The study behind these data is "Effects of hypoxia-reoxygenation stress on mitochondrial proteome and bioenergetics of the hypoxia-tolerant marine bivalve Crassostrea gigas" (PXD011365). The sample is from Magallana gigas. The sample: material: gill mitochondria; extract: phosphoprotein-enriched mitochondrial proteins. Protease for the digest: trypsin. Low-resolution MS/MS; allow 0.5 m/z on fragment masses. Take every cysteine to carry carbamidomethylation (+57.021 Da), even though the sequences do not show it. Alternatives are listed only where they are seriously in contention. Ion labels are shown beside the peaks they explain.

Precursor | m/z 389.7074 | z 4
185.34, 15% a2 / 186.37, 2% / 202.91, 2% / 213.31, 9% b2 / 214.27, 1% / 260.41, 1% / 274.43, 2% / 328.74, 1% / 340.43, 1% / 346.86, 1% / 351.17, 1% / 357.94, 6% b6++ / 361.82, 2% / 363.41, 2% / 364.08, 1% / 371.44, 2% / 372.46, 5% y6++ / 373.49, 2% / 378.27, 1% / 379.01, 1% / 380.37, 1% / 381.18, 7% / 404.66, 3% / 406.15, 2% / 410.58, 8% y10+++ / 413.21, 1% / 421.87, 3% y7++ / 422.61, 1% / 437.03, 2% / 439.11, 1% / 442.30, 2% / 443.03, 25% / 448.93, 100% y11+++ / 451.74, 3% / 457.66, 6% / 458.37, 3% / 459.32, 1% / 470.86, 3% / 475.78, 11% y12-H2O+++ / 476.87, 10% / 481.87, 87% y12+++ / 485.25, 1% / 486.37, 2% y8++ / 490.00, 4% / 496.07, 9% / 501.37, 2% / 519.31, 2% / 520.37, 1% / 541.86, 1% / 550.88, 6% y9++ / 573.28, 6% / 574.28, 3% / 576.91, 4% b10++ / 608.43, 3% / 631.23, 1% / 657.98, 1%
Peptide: LVDKEEVSHDTRK
ID confidence: 99%
Modified residues: none
Formula: C65H110N20O24
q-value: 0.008
Measured neutral mass: 1554.800 Da
Order taken from the database: S8-D10, T11-K13